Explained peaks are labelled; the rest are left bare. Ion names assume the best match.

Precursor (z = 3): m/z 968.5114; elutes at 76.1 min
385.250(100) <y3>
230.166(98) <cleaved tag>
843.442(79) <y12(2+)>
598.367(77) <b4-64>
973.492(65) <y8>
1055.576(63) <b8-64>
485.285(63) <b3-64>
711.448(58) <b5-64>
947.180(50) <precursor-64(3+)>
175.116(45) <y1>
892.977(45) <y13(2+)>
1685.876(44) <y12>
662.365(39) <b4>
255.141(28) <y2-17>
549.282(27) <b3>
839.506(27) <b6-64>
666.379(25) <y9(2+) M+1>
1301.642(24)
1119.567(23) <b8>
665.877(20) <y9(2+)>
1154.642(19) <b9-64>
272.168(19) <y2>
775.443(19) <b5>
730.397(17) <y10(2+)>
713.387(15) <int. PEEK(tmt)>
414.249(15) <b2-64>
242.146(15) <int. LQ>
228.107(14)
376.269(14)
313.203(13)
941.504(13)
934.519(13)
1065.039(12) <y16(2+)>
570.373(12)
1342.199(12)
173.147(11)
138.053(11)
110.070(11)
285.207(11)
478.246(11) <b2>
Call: (tmt)-M(ox)TAILQTDVPEEK(tmt)PFQTDLPR (99%)
Mods: a TMT 6/10/11-plex tag on the N-terminus, oxidation on M1 and a TMT 6/10/11-plex tag on K13
Chemical formula: C123[13C]8H213N29[15N]2O40S
Calculated monoisotopic mass: 2902.5516 Da
Explained intensity: 87%
Species: Mus musculus
Observed mass: 2902.512 Da

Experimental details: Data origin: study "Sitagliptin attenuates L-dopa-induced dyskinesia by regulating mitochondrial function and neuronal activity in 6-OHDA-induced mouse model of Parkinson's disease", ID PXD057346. Sample from Mus musculus. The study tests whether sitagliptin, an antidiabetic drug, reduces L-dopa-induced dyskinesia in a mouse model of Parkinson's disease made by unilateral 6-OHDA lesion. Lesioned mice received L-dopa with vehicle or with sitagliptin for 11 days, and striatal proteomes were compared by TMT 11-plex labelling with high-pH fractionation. The sample: run type: fraction series; material: striatum; mixed conditions: vehicle + L-dopa and sitagliptin + L-dopa; fraction: fraction 05. The digesting enzyme was trypsin. Peptides were fragmented with HCD and the spectra were recorded on Orbitrap Exploris 240.